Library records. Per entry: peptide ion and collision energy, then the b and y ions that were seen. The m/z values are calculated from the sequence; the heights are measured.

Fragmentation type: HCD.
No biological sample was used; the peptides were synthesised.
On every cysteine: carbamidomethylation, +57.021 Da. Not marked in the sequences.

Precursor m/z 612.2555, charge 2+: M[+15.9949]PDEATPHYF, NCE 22
166.09 11 y1+
245.10 24 b2+
329.15 33 y2+
360.12 7 b3+
448.18 97 b8++
466.21 15 y3+
489.16 17 b4+
529.72 100 b9++
538.74 27 y9++
560.20 18 b5+
563.26 70 y4+
661.25 24 b6+
664.31 35 y5+
735.35 18 y6+
864.39 19 y7+
895.36 36 b8+
979.42 32 y8+
1076.47 19 y9+

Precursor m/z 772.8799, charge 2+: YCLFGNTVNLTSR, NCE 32
175.12 13 y1+
262.15 10 y2+
324.10 99 b2+
363.20 15 y3+
437.19 30 b3+
476.28 12 y4+
590.33 22 y5+
689.39 14 y6+
790.44 18 y7+
904.48 24 y8+
961.51 100 y9+
1108.57 93 y10+
1221.66 62 y11+
1381.69 4 y12+

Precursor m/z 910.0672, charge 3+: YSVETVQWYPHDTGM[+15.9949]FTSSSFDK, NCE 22
147.11 7 y1+
251.10 15 b2+
350.17 11 b3+
479.21 12 b4+
580.26 10 b5+
679.33 25 b6+
738.31 8 y13++
771.35 9 y7+
786.84 73 y14++
807.39 24 b7+
868.37 100 y15++
961.41 50 y16++
993.47 13 b8+
1025.44 56 y17++
1074.97 40 y18++
1125.49 34 y19++
1156.53 9 b9+
1190.02 52 y20++
1239.55 14 y21++
1572.66 10 y14+

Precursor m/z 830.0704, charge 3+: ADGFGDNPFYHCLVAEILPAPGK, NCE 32
147.11 6 y1+
187.07 19 b2+
204.13 9 y2+
244.09 26 b3+
301.19 100 y3+
372.22 9 y4+
391.16 2 b4+
448.18 2 b5+
469.28 75 y5+
563.21 3 b6+
582.36 17 y6+
677.25 6 b7+
695.45 10 y7+
702.89 4 y13++
824.49 7 y8+
895.52 24 y9+
906.48 15 y16++
963.50 7 y17++
994.59 9 y10+
1021.01 5 y18++
1049.52 17 y19++
1107.68 3 y11+
1267.71 7 y12+
1404.77 5 y13+
1494.61 2 b13+